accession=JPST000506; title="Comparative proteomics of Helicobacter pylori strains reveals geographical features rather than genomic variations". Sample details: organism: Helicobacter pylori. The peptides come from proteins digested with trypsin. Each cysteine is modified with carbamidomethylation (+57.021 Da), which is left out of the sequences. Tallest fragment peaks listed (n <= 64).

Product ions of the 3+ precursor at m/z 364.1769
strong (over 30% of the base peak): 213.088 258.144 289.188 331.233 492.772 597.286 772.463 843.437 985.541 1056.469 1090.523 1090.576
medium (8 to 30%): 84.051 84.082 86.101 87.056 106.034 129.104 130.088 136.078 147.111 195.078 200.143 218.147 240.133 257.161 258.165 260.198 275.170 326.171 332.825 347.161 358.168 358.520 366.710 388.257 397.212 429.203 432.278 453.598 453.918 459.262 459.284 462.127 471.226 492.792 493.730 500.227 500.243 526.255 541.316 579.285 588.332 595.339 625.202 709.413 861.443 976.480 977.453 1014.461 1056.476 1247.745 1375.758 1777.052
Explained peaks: 87.056 -> a(1), 130.088 -> y(1)-NH3, 136.078 -> imm. Y, 147.111 -> y(1), 260.198 -> y(2), 331.233 -> y(3), 358.168 -> precursor-H2O+++, 366.710 -> y(6)++, 432.278 -> y(4), 595.339 -> y(5), 843.437 -> y(7)-H2O, 861.443 -> y(7), 976.480 -> y(8)
Peptide: NDEHYTALK [0.99]
Modifications: none; Theoretical neutral mass: 1089.5091 Da; Share of listed intensity explained: 19%; Backbone bonds with an ion: 8 of 8; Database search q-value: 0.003; Order not shown by the fragments: none